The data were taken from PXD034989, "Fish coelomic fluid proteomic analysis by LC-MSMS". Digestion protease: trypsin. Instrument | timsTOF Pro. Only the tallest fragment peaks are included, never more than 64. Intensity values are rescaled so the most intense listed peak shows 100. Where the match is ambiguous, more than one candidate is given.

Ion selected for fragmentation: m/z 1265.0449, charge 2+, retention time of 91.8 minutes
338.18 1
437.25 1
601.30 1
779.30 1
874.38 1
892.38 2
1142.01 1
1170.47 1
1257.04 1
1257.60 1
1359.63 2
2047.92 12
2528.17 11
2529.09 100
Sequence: SC[+57.0215]SFPEALDYGDM[+15.9949]EFVDIVYR
Match confidence: fairly confident
Formula: C112H161N25O38S2
Theoretical neutral mass: 2528.0876 Da
Explained intensity: 87%
Backbone bonds with an ion: 6 of 20
Protein match: Beta-2-glycoprotein 1 (APOH, C0H7U1)
Protein positions: 85-105
Order not fixed by the main ion series: S1-F4, P5-A7, D9-Y10, G11-I18, Y20-R21
Assignments:
338.18 1 y2
437.25 1 y3
601.30 1 n/a
779.30 1 b7
874.38 1 b8-H2O
892.38 2 b8
1142.01 1 n/a
1170.47 1 b10
1257.04 1 n/a
1257.60 1 n/a
1359.63 2 n/a
2047.92 12 y17
2528.17 11 n/a
2529.09 100 prec